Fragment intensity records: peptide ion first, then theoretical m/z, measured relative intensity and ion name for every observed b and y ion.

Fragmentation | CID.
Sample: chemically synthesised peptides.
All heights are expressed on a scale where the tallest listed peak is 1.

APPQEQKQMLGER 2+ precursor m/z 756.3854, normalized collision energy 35
720.867 1.00 [y12 2+]
672.340 0.77 [y11 2+]
1343.674 0.32 [y11]
989.520 0.14 [y8]
733.366 0.13 [y6]
1246.621 0.11 [y10]
1118.562 0.09 [y9]
861.461 0.08 [y7]
605.308 0.07 [y5]
1151.588 0.05 [b10]
361.183 0.05 [y3]
651.310 0.05 [b6]
1337.652 0.05 [b12]
474.267 0.04 [y4]
779.405 0.04 [b7]
523.251 0.04 [b5]
623.814 0.03 [y10 2+]
1038.504 0.03 [b9]
907.463 0.03 [b8]
495.263 0.02 [y8 2+]
394.208 0.02 [b4]
304.162 0.01 [y2]
1208.609 0.01 [b11]
576.298 0.01 [b10 2+]
266.150 0.01 [b3]
454.235 0.01 [b8 2+]
559.785 0.01 [y9 2+]
367.187 0.01 [y6 2+]
431.234 0.01 [y7 2+]
519.755 0.01 [b9 2+]
604.808 0.01 [b11 2+]

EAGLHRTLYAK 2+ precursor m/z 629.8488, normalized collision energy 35
565.327 1.00 [y10 2+]
556.796 0.86 [b10 2+]
878.484 0.45 [b8]
1041.548 0.34 [b9]
1112.585 0.34 [b10]
529.809 0.34 [y9 2+]
521.277 0.30 [b9 2+]
888.505 0.29 [y7]
381.213 0.25 [y3]
751.446 0.21 [y6]
439.746 0.14 [b8 2+]
508.251 0.12 [b5]
218.150 0.10 [y2]
501.298 0.09 [y8 2+]
595.345 0.09 [y5]
444.756 0.09 [y7 2+]
258.108 0.08 [b3]
664.353 0.08 [b6]
765.400 0.05 [b7]
1129.648 0.04 [y10]
494.297 0.04 [y4]
1058.611 0.04 [y9]
1001.589 0.02 [y8]
201.087 0.02 [b2]
383.204 0.01 [b7 2+]
371.193 0.01 [b4]
376.227 0.01 [y6 2+]
298.176 0.01 [y5 2+]
332.680 0.01 [b6 2+]

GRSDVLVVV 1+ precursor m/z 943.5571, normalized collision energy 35
826.478 1.00 [b8]
416.189 0.55 [b4]
727.410 0.53 [b7]
515.257 0.29 [b5]
628.341 0.22 [b6]
643.403 0.02 [y6]
730.435 0.02 [y7]
301.162 0.01 [b3]

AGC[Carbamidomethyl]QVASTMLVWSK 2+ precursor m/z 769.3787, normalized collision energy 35
1022.534 1.00 [y9]
420.224 0.49 [y3]
951.497 0.48 [y8]
1118.533 0.45 [b11]
519.293 0.25 [y4]
1121.602 0.24 [y10]
516.224 0.24 [b5]
864.465 0.18 [y7]
587.261 0.17 [b6]
1304.613 0.17 [b12]
1019.465 0.16 [b10]
632.377 0.15 [y5]
705.349 0.15 [y12 2+]
1249.661 0.10 [y11]
289.096 0.08 [b3]
417.155 0.06 [b4]
234.145 0.06 [y2]
906.381 0.05 [b9]
674.293 0.05 [b7]
763.417 0.04 [y6]
1391.645 0.03 [b13]
625.334 0.01 [y11 2+]
476.252 0.01 [y8 2+]
775.340 0.01 [b8]
561.305 0.01 [y10 2+]
1409.692 0.01 [y12]
1466.713 0.01 [y13]

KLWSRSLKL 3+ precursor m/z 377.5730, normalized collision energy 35
436.261 1.00 [b7 2+]
242.186 0.73 [b2]
500.309 0.60 [b8 2+]
260.197 0.29 [y2]
445.266 0.21 [y7 2+]
132.102 0.14 [y1]
258.152 0.10 [b4 2+]
871.515 0.05 [b7]
758.431 0.03 [b6]
379.719 0.03 [b6 2+]
515.298 0.03 [b4]
187.144 0.02 [y3 2+]
352.227 0.01 [y6 2+]
373.281 0.01 [y3]
428.266 0.01 [b3]
336.203 0.01 [b5 2+]
460.313 0.01 [y4]
616.414 0.01 [y5]
671.399 0.01 [b5]
889.525 0.01 [y7]

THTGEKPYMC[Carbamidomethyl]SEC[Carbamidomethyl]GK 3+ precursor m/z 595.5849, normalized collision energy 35
773.820 1.00 [y13 2+]
723.297 0.45 [y12 2+]
239.114 0.27 [b2]
566.217 0.10 [y9 2+]
580.240 0.09 [y5]
740.270 0.08 [y6]
630.265 0.07 [y10 2+]
1131.427 0.06 [y9]
364.165 0.06 [y3]
871.311 0.06 [y7]
340.162 0.04 [b3]
523.242 0.03 [b9 2+]
493.208 0.02 [y4]
526.226 0.02 [b5]
370.639 0.02 [y6 2+]
457.722 0.02 [b8 2+]
1034.374 0.02 [y8]
654.321 0.02 [b6]
517.691 0.01 [y8 2+]
791.310 0.01 [b13 2+]
436.159 0.01 [y7 2+]
204.134 0.01 [y2]
1045.477 0.01 [b9]
247.107 0.01 [y4 2+]
199.095 0.01 [b4 2+]
751.373 0.01 [b7]
914.437 0.01 [b8]
1259.522 0.01 [y10]
397.183 0.01 [b4]
182.586 0.01 [y3 2+]
1205.508 0.01 [b10]
603.258 0.01 [b10 2+]